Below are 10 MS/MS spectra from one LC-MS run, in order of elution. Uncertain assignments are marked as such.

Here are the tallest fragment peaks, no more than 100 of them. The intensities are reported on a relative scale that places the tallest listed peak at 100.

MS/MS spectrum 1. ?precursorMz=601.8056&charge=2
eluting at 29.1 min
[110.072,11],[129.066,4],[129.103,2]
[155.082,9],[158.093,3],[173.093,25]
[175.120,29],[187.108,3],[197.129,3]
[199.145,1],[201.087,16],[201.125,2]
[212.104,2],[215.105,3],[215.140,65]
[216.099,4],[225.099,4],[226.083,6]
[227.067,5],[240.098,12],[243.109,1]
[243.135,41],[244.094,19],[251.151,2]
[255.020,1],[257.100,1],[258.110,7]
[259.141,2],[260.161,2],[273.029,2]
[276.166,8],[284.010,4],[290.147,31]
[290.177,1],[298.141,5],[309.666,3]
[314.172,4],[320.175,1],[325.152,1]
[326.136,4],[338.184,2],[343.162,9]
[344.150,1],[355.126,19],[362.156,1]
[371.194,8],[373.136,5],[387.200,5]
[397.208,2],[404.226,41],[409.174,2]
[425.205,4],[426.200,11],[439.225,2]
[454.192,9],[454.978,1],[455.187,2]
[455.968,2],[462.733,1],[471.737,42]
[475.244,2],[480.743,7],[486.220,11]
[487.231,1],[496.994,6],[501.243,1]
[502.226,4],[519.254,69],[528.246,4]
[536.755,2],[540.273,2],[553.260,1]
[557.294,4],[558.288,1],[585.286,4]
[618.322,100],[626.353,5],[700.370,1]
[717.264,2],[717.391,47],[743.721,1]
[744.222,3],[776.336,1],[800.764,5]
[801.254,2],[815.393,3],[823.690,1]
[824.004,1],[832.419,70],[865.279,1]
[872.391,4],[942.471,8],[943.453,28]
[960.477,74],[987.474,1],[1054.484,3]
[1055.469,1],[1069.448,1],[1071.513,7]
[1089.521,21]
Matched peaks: {"y1 +R": 175.120, "y2 +T": 276.166, "y3 +Q": 404.226, "y4 +N[+0.9840]": 519.254, "y5 +V": 618.322, "y5(2+)": 309.666, "y6 +V": 717.391, "y7 +D": 832.419, "y8 +Q": 960.477, "y8(2+)": 480.743, "y9 +E": 1089.521, "b2 +IE": 243.135, "b3 +Q": 371.194, "b4 +D": 486.220, "b5 +V": 585.286, "y1-NH3": 158.093, "y2-NH3": 259.141, "y3-NH3": 387.200, "y4-H2O": 501.243, "y4-NH3": 502.226, "y6-NH3": 700.370, "y7-NH3": 815.393, "y8-H2O": 942.471, "y8-NH3": 943.453, "y8-H2O(2+)": 471.737, "y9-H2O": 1071.513, "y9-NH3(2+)": 536.755, "a2": 215.140, "a5": 557.294, "int(DV-CO)": 187.108, "int(VV)": 199.145, "int(DV)": 215.105, "int(QD-CO)": 216.099, "int(EQ-H2O)": 240.098, "int(QD)": 244.094, "int(EQ)": 258.110, "int(DVV)": 314.172, "int(QDV)": 343.162, "int(EQD-H2O)": 355.126, "int(EQD)": 373.136}
Possible sequences:
1) IEQDVVN[+0.9840]QTR	0.98

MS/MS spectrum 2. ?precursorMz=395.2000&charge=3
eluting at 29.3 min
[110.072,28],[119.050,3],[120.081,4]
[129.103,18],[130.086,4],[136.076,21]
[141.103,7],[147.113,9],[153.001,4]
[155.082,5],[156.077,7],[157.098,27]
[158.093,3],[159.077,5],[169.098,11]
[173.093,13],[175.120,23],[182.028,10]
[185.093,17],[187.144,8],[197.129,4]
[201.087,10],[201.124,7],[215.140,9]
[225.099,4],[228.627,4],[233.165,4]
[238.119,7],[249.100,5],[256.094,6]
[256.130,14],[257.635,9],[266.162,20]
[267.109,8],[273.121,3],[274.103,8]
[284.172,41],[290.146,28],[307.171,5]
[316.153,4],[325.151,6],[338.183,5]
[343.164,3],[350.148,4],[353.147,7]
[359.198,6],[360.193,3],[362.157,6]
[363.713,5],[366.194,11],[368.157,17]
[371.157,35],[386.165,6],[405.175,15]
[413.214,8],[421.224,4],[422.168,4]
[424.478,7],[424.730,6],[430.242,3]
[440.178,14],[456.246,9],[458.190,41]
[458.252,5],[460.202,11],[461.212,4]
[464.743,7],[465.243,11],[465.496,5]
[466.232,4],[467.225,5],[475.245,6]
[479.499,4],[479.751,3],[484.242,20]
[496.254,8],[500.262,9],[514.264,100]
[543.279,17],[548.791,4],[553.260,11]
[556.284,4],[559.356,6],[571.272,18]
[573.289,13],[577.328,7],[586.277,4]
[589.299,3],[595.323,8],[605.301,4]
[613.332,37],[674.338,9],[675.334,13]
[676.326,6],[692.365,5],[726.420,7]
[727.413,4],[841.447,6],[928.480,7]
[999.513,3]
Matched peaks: {"y1 +K": 147.113, "y2 +H": 284.172, "y3 +E": 413.214, "y4 +T": 514.264, "y4(2+)": 257.635, "y5 +V": 613.332, "y5(2+)": 307.171, "y6 +I": 726.420, "y6(2+)": 363.713, "y7 +N[+0.9840]": 841.447, "y7(2+)": 421.224, "y8 +S": 928.480, "y8(2+)": 464.743, "y9 +A": 999.513, "y9(2+)": 500.262, "y10(2+) +P": 548.791, "y10(3+)": 366.194, "b2 +SP": 185.093, "b3 +A": 256.130, "b4 +S": 343.164, "b5 +N[+0.9840]": 458.190, "b6 +I": 571.272, "y1-H2O": 129.103, "y1-NH3": 130.086, "y2-H2O": 266.162, "y4-H2O": 496.254, "y5-H2O": 595.323, "b3-H2O": 238.119, "b4-H2O": 325.151, "b5-H2O": 440.178, "b6-H2O": 553.260, "a2": 157.098, "a6": 543.279, "int(PA-CO)": 141.103, "int(AS)": 159.077, "int(PA)": 169.098, "int(VT)": 201.124, "int(EH-H2O)": 249.100, "int(ASN[+0.9840]-H2O)": 256.094, "int(EH)": 267.109, "int(ASN[+0.9840])": 274.103, "int(SN[+0.9840]I)": 316.153, "int(TEH-H2O)": 350.148, "int(TEH)": 368.157, "int(PASN[+0.9840])": 371.157, "int(VTEH)": 467.225, "int(PASN[+0.9840]I)": 484.242, "immonium H": 110.072}
Possible sequences:
1) SPASN[+0.9840]IVTEHK	0.90

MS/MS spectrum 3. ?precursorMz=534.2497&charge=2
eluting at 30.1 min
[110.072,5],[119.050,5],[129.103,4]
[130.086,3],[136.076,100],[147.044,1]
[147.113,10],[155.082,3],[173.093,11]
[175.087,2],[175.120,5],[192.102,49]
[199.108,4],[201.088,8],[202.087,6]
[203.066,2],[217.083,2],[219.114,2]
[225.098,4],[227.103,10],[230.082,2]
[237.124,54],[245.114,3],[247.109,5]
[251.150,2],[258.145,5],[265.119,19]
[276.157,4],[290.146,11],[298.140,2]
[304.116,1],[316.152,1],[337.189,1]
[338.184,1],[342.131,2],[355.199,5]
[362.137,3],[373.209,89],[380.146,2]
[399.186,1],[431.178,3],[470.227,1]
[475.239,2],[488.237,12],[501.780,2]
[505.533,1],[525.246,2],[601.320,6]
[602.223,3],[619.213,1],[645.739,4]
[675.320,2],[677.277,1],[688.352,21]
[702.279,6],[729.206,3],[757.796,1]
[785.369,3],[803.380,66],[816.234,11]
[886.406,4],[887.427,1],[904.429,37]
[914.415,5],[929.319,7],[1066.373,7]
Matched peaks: {"y1 +K": 147.113, "y2 +E": 276.157, "y3 +P": 373.209, "y4 +D": 488.237, "y5 +L": 601.320, "y6 +S": 688.352, "y7 +D": 803.380, "y8 +T": 904.429, "b2 +YT": 265.119, "b3 +D": 380.146, "y1-H2O": 129.103, "y1-NH3": 130.086, "y2-H2O": 258.145, "y3-H2O": 355.199, "y4-H2O": 470.227, "y7-H2O": 785.369, "b2-H2O": 247.109, "b3-H2O": 362.137, "b6-H2O": 677.277, "a2": 237.124, "prec-H2O(2+)": 525.246, "int(PE-CO)": 199.108, "int(DS)": 203.066, "int(TD)": 217.083, "int(PE)": 227.103, "int(DSL-H2O)": 298.140, "int(TDS)": 304.116, "int(DSL)": 316.152, "int(DPE)": 342.131, "int(DSLD)": 431.178, "immonium Y": 136.076}
Possible sequences:
1) YTDSLDPEK	0.99

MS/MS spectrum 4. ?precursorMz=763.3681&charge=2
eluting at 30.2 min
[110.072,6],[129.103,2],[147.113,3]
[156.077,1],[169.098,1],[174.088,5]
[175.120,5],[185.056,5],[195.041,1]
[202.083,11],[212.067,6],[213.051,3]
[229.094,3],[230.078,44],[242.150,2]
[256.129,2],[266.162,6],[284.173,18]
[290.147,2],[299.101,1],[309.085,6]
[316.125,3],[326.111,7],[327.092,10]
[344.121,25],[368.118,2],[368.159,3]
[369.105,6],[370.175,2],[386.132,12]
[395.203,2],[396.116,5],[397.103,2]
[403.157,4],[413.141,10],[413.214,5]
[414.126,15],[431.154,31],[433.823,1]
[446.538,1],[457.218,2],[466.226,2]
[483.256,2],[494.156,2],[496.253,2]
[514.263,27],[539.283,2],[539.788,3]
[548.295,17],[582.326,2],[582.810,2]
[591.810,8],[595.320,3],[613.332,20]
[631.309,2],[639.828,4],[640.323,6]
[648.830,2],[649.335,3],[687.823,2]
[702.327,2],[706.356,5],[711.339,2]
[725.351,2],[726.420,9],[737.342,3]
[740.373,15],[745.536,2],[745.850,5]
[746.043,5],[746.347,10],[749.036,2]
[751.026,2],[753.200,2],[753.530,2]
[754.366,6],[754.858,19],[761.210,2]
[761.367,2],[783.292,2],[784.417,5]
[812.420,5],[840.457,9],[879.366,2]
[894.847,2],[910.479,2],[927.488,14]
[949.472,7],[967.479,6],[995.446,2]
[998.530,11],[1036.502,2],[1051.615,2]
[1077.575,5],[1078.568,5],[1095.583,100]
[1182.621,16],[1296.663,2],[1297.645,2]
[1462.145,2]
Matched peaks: {"y1 +K": 147.113, "y2 +H": 284.173, "y3 +E": 413.214, "y4 +T": 514.263, "y5 +V": 613.332, "y6 +I": 726.420, "y7 +N": 840.457, "y8 +S": 927.488, "y9 +A": 998.530, "y10 +P": 1095.583, "y10(2+)": 548.295, "y11 +S": 1182.621, "y11(2+)": 591.810, "y12 +N": 1296.663, "y12(2+)": 648.830, "b2 +DN": 230.078, "b3 +N": 344.121, "b4 +S": 431.154, "y1-H2O": 129.103, "y2-H2O": 266.162, "y3-H2O": 395.203, "y4-H2O": 496.253, "y5-H2O": 595.320, "y10-H2O": 1077.575, "y11-H2O(2+)": 582.810, "y12-H2O(2+)": 639.828, "y12-NH3(2+)": 640.323, "b2-H2O": 212.067, "b2-NH3": 213.051, "b3-H2O": 326.111, "b3-NH3": 327.092, "b4-H2O": 413.141, "b4-NH3": 414.126, "b8-NH3": 783.292, "b10-NH3": 995.446, "a2": 202.083, "a3": 316.125, "a4": 403.157, "prec-H2O(2+)": 754.366, "prec-NH3(2+)": 754.858, "int(PA)": 169.098, "int(NN)": 229.094, "int(SPA)": 256.129, "int(TEH)": 368.159, "int(NSPA)": 370.175, "int(PASNI)": 483.256, "int(PASNIV)": 582.326, "immonium H": 110.072, "y12(2+) iso1": 649.335}
Possible sequences:
1) DNNSPASNIVTEHK	0.98

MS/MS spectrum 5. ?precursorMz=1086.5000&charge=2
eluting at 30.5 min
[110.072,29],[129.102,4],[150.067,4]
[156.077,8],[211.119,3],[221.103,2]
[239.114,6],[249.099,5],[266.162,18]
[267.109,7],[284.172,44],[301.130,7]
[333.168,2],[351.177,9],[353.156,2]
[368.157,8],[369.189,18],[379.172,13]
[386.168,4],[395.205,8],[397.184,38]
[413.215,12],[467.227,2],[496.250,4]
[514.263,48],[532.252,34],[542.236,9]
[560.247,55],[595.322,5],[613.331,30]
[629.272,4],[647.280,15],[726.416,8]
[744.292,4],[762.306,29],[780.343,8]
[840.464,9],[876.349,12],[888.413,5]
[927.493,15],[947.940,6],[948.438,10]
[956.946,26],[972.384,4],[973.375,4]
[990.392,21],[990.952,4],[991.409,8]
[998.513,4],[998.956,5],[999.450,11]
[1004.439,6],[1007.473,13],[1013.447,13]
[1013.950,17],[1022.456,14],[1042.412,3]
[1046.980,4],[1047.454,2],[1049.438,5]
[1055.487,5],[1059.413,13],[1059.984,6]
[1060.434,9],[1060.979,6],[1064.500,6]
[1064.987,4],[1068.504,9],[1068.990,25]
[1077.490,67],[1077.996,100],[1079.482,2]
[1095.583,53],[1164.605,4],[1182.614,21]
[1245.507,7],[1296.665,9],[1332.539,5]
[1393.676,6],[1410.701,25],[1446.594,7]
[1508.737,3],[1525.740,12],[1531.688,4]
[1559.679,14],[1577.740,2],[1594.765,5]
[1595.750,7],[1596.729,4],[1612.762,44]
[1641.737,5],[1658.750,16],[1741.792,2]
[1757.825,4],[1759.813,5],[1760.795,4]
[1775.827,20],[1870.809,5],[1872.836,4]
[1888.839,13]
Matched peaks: {"y2 +HK": 284.172, "y3 +E": 413.215, "y4 +T": 514.263, "y5 +V": 613.331, "y6 +I": 726.416, "y7 +N": 840.464, "y8 +S": 927.493, "y10 +PA": 1095.583, "y11 +S": 1182.614, "y12 +N": 1296.665, "y13 +N": 1410.701, "y14 +D": 1525.740, "y15 +S": 1612.762, "y16 +Y": 1775.827, "y16(2+)": 888.413, "y17(2+) +H": 956.946, "y18(2+) +T": 1007.473, "b4": 397.184, "b5 +Y": 560.247, "b6 +S": 647.280, "b7 +D": 762.306, "b8 +N": 876.349, "b9 +N": 990.392, "b12 +SPA": 1245.507, "b13 +S": 1332.539, "b14 +N": 1446.594, "b15 +I": 1559.679, "b15(2+)": 780.343, "b16 +V": 1658.750, "b18 +TE": 1888.839, "b19(2+) +H": 1013.447, "y1-H2O": 129.102, "y2-H2O": 266.162, "y3-H2O": 395.205, "y4-H2O": 496.250, "y5-H2O": 595.322, "y11-H2O": 1164.605, "y13-NH3": 1393.676, "y15-H2O": 1594.765, "y15-NH3": 1595.750, "y16-H2O": 1757.825, "y17-H2O(2+)": 947.940, "y17-NH3(2+)": 948.438, "y18-NH3(2+)": 998.956, "b4-H2O": 379.172, "b5-H2O": 542.236, "b6-H2O": 629.272, "b7-H2O": 744.292, "b9-H2O": 972.384, "b9-NH3": 973.375, "b10-H2O": 1059.413, "b17-H2O": 1741.792, "b18-H2O": 1870.809, "b19-H2O(2+)": 1004.439, "a4": 369.189, "a5": 532.252, "a15": 1531.688, "prec-H2O(2+)": 1077.490, "prec-NH3(2+)": 1077.996, "int(TH-CO)": 211.119, "int(TH-H2O)": 221.103, "int(TH)": 239.114, "int(EH-H2O)": 249.099, "int(EH)": 267.109, "int(HY)": 301.130, "int(TEH)": 368.157, "int(VTEH)": 467.227, "immonium H": 110.072, "y18-NH3(2+) iso1": 999.450, "b19(2+) iso1": 1013.950}
Possible sequences:
1) GTTHYSDNNSPASNIVTEHK	0.99

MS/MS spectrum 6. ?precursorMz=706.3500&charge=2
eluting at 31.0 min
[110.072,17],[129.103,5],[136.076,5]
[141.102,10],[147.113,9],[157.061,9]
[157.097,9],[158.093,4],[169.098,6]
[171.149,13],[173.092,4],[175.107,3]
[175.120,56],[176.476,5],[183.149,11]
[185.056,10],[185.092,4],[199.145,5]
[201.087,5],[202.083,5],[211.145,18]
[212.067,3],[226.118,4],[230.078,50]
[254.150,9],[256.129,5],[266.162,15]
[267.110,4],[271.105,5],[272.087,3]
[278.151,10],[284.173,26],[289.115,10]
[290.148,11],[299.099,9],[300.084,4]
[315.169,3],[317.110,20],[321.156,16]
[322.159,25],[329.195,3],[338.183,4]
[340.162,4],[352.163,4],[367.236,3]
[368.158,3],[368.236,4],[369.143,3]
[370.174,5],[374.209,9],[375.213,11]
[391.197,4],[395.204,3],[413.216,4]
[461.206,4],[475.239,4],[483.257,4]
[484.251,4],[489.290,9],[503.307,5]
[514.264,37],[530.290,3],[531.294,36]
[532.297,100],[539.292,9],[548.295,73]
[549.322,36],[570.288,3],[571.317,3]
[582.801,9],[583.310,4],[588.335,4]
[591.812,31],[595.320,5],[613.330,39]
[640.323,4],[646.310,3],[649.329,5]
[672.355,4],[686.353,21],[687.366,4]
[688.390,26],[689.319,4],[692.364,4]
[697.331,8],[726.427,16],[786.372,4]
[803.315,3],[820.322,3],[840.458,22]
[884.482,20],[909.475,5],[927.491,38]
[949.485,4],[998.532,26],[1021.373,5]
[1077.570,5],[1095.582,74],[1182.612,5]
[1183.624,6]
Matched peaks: {"y1 +K": 147.113, "y2 +H": 284.173, "y3 +E": 413.216, "y4 +T": 514.264, "y5 +V": 613.330, "y7 +NI": 840.458, "y8 +S": 927.491, "y9 +A": 998.532, "y10 +P": 1095.582, "y10(2+)": 548.295, "y11 +S": 1182.612, "y11(2+)": 591.812, "y12(2+) +N[+0.9840]": 649.329, "b2 +NN[+0.9840]": 230.078, "b3 +S": 317.110, "y1-H2O": 129.103, "y2-H2O": 266.162, "y3-H2O": 395.204, "y5-H2O": 595.320, "y8-H2O": 909.475, "y10-H2O": 1077.570, "y10-H2O(2+)": 539.292, "y11-H2O(2+)": 582.801, "y12-H2O(2+)": 640.323, "b2-H2O": 212.067, "b3-H2O": 299.099, "b3-NH3": 300.084, "a2": 202.083, "a3": 289.115, "int(PA-CO)": 141.102, "int(SP-CO)": 157.097, "int(PA)": 169.098, "int(SP)": 185.092, "int(SPA)": 256.129, "int(EH)": 267.110, "int(SNI)": 315.169, "int(TEH)": 368.158, "int(PASN)": 370.174, "int(PASNI)": 483.257, "immonium H": 110.072, "y11 iso1": 1183.624}
Possible sequences:
1) NN[+0.9840]SPASNIVTEHK	0.85
2) N[+0.9840]NSPASNIVTEHK	0.10

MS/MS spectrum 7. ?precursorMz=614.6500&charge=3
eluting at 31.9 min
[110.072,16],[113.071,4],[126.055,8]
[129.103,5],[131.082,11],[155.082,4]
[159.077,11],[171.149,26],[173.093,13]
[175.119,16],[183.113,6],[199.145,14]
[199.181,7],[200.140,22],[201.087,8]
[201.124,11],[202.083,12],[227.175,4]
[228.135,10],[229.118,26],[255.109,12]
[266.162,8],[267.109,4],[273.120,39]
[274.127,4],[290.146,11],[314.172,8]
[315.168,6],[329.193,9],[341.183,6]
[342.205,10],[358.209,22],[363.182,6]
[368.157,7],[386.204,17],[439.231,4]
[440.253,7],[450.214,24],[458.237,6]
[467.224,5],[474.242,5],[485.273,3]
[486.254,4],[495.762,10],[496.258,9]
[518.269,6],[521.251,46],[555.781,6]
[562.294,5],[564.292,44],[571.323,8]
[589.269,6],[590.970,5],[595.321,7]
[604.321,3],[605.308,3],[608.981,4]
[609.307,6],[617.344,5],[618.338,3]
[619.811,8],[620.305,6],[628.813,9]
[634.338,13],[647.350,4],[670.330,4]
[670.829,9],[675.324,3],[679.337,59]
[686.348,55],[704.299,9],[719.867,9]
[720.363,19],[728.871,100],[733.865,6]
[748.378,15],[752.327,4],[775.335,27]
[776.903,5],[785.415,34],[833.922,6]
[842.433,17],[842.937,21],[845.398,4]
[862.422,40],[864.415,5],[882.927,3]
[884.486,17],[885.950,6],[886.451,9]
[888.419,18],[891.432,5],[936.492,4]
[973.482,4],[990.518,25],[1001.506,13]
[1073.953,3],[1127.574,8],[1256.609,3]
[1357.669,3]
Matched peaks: {"y1 +R": 175.119, "y3 +GM": 363.182, "y4 +S": 450.214, "y5 +A": 521.251, "y6 +L": 634.338, "y7 +N": 748.378, "y8 +N": 862.422, "y9 +K": 990.518, "y9(2+)": 495.762, "y10 +H": 1127.574, "y10(2+)": 564.292, "y11 +E": 1256.609, "y11(2+)": 628.813, "y12 +T": 1357.669, "y12(2+)": 679.337, "y13(2+) +V": 728.871, "y14(2+) +I": 785.415, "y15(2+) +N": 842.433, "y16(2+) +S": 885.950, "y16(3+)": 590.970, "b2 +AS": 159.077, "b3 +N": 273.120, "b4 +I": 386.204, "b5 +V": 485.273, "y8-NH3": 845.398, "y9-NH3": 973.482, "y10-NH3(2+)": 555.781, "y11-H2O(2+)": 619.811, "y11-NH3(2+)": 620.305, "y12-H2O(2+)": 670.330, "y12-NH3(2+)": 670.829, "y13-H2O(2+)": 719.867, "y13-NH3(2+)": 720.363, "y14-NH3(2+)": 776.903, "y15-NH3(2+)": 833.922, "b3-H2O": 255.109, "a2": 131.082, "a4": 358.209, "int(VT-H2O)": 183.113, "int(NI-CO)": 200.140, "int(VT)": 201.124, "int(SN)": 202.083, "int(NI)": 228.135, "int(HK)": 266.162, "int(EH)": 267.109, "int(SNI)": 315.168, "int(TEH)": 368.157, "int(VTEH)": 467.224, "immonium H": 110.072, "y15(2+) iso1": 842.937, "y16(2+) iso1": 886.451}
Possible sequences:
1) ASNIVTEHKNNLASGMR	0.99

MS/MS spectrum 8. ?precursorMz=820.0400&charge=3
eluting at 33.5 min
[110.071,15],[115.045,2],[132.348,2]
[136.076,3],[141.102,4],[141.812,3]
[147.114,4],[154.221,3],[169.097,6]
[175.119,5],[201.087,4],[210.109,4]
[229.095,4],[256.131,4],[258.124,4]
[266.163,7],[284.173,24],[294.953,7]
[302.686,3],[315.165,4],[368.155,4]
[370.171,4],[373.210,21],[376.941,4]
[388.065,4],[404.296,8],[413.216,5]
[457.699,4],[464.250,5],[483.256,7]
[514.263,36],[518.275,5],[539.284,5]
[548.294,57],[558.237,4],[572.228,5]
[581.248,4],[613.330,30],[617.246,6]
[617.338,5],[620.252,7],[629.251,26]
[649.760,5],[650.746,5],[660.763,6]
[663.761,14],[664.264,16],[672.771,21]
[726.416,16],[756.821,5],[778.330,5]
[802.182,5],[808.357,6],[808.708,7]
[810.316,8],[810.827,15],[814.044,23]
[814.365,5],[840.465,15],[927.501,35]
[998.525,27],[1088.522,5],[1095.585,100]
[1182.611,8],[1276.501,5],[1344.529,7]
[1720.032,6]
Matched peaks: {"y1 +K": 147.114, "y2 +H": 284.173, "y3 +E": 413.216, "y4 +T": 514.263, "y5 +V": 613.330, "y6 +I": 726.416, "y7 +N": 840.465, "y8 +S": 927.501, "y8(2+)": 464.250, "y9 +A": 998.525, "y10 +P": 1095.585, "y10(2+)": 548.294, "y11 +S": 1182.611, "b10(2+)": 581.248, "y2-H2O": 266.163, "y10-H2O(2+)": 539.284, "prec-H2O(3+)": 814.044, "prec-NH3(3+)": 814.365, "int(PA-CO)": 141.102, "int(PA)": 169.097, "int(SPA)": 256.131, "int(SNI)": 315.165, "int(TEH)": 368.155, "int(PASN)": 370.171, "int(PASNI)": 483.256, "immonium H": 110.071, "immonium Y": 136.076}
Possible sequences:
1) VWGTTHYSDNN[+0.9840]SPASNIVTEHK	0.40
2) VWGTTHYSDN[+0.9840]NSPASNIVTEHK	0.30
3) VWGTTHYSDNNSPASNIVTEHK at M+1	0.20

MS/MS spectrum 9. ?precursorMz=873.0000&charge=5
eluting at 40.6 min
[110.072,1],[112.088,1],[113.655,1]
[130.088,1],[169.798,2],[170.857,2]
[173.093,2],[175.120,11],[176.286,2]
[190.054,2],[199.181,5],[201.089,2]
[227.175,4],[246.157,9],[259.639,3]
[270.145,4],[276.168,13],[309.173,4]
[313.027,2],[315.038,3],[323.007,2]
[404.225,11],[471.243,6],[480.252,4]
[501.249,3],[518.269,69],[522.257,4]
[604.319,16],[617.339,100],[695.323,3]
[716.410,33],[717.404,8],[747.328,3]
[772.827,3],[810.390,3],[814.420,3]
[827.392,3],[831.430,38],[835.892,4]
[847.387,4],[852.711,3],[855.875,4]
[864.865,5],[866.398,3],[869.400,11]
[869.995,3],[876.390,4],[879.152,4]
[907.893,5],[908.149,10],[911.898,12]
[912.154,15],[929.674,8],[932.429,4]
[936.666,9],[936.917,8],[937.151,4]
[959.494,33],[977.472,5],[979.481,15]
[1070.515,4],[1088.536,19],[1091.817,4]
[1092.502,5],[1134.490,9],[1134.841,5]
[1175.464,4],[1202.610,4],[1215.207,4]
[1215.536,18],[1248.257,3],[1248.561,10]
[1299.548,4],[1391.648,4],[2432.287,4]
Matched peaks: {"y1 +R": 175.120, "y2 +T": 276.168, "y3 +Q": 404.225, "y4 +N": 518.269, "y4(2+)": 259.639, "y5 +V": 617.339, "y5(2+)": 309.173, "y6 +V": 716.410, "y7 +D": 831.430, "y8 +Q": 959.494, "y8(2+)": 480.252, "y9 +E": 1088.536, "y21(3+)": 852.711, "y27(3+)": 1070.515, "b27(3+)": 1091.817, "b28(3+) +E": 1134.841, "y4-NH3": 501.249, "y7-NH3": 814.420, "y8-H2O(2+)": 471.243, "prec-H2O(5+)": 869.400, "int(AE-CO)": 173.093, "int(AE)": 201.089, "immonium H": 110.072, "immonium R-NH3": 112.088}
Possible sequences:
1) [+42.0106]-C[+57.0215]PFNARHQVPRAEISHHISSC[+57.0215]DDRSC[+57.0215]IEQDVVNQTR	0.90

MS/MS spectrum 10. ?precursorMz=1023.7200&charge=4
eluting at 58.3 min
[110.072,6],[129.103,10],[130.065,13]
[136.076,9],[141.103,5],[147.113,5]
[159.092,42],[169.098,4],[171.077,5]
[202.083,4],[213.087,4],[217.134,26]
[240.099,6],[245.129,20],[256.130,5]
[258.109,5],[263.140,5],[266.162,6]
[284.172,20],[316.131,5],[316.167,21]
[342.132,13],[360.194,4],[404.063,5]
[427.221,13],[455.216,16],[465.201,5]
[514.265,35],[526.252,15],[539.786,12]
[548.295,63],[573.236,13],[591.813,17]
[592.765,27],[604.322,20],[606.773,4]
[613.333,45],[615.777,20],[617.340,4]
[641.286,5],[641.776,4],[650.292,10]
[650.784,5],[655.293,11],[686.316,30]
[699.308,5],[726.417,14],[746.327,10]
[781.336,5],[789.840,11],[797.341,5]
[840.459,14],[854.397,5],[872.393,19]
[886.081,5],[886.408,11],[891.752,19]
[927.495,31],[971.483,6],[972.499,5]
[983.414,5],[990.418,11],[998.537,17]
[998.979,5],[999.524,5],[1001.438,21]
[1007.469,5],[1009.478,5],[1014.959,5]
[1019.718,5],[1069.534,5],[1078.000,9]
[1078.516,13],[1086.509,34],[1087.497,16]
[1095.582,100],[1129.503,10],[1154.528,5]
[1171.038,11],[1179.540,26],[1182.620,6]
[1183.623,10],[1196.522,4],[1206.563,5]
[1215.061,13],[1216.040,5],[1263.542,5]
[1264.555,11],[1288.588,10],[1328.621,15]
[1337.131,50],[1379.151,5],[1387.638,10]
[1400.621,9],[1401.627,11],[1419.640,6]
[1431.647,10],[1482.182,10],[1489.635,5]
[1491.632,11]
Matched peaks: {"y1 +K": 147.113, "y2 +H": 284.172, "y4 +TE": 514.265, "y5 +V": 613.333, "y6 +I": 726.417, "y7 +N": 840.459, "y8 +S": 927.495, "y9 +A": 998.537, "y10 +P": 1095.582, "y10(2+)": 548.295, "y11 +S": 1182.620, "y11(2+)": 591.813, "y18(2+)": 1007.469, "y20(2+) +GT": 1086.509, "y21(2+) +W": 1179.540, "y1-H2O": 129.103, "y2-H2O": 266.162, "y10-NH3(2+)": 539.786, "y20-NH3(2+)": 1078.000, "y21-NH3(2+)": 1171.038, "int(PA-CO)": 141.103, "int(PA)": 169.098, "int(NS)": 202.083, "int(PF-CO)": 217.134, "int(PF)": 245.129, "int(SPA)": 256.130, "int(WE)": 316.131, "immonium H": 110.072, "immonium Y": 136.076, "immonium W": 159.092}
Possible sequences:
1) WDKDLWEQ[+0.9840]TSTPFVWGTTHYSDNNSPASNIVTEHK	0.50
2) WDKDLWEQTSTPFVWGTTHYSDNNSPASNIVTEHK at M+1	0.35

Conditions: This sample is of Homo sapiens origin. For these spectra the fragmentation method was HCD.